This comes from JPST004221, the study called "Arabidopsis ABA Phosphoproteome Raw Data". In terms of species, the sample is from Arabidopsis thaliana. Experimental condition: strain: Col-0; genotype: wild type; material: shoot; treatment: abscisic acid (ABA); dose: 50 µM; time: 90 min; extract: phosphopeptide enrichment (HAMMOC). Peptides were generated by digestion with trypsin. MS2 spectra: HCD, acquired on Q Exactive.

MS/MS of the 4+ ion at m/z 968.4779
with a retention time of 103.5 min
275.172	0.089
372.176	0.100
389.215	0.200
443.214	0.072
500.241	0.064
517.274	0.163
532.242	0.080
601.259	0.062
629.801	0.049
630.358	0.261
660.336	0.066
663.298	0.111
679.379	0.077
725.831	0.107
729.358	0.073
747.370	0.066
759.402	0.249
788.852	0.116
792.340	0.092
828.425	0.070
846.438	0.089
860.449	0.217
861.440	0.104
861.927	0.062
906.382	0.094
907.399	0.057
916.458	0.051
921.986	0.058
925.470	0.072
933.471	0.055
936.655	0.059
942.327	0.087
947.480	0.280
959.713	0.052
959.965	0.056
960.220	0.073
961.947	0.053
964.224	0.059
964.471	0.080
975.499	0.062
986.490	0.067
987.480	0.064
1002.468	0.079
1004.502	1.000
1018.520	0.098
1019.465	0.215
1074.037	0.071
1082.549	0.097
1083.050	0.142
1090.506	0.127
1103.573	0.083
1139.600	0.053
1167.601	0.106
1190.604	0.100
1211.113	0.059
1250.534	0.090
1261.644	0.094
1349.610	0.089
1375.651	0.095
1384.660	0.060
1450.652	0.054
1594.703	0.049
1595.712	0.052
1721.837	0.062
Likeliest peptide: LEEAGYENIAC(+57.02)VTSGLQSVKPGTFESVGSTELQNAGK, very strong
PTMs: carbamidomethylation on C11
Chemical formula: C165H264N44O61S
Intensity explained: 76%
Backbone bonds with an ion: 27 of 36
Source protein: Rhodanese-like domain-containing protein 9, chloroplastic (STR9, O48529)
Protein positions: 158-194
Taxon: Arabidopsis thaliana
Residues whose order the peaks leave open: L1-E3, S18-V19, P21-E25, A35-K37
Ions assigned:
275.172	y3
389.215	y4
517.274	y5
630.358	y6
759.402	y7
860.449	y8
947.480	y9
1004.502	y10
1103.573	y11
1190.604	y12
1721.837	y17
925.470	y18²⁺
1018.520	y20²⁺
1082.549	y21²⁺
1167.601	y23²⁺
1211.113	y24²⁺
1261.644	y25²⁺
372.176	b3
443.214	b4
500.241	b5
663.298	b6
792.340	b7
906.382	b8
1019.465	b9
1090.506	b10
1250.534	b11
1349.610	b12
1450.652	b13
1594.703	b15
1384.660	b26²⁺
986.490	y10-H2O
987.480	y10-NH3
916.458	y18-H2O²⁺
1074.037	y21-NH3²⁺
1375.651	b26-H2O²⁺
964.224	parent-NH3⁴⁺
532.242	int(PGTFE)
964.471	parent-NH3⁴⁺ isotope
1083.050	y21²⁺ isotope
1595.712	b15 isotope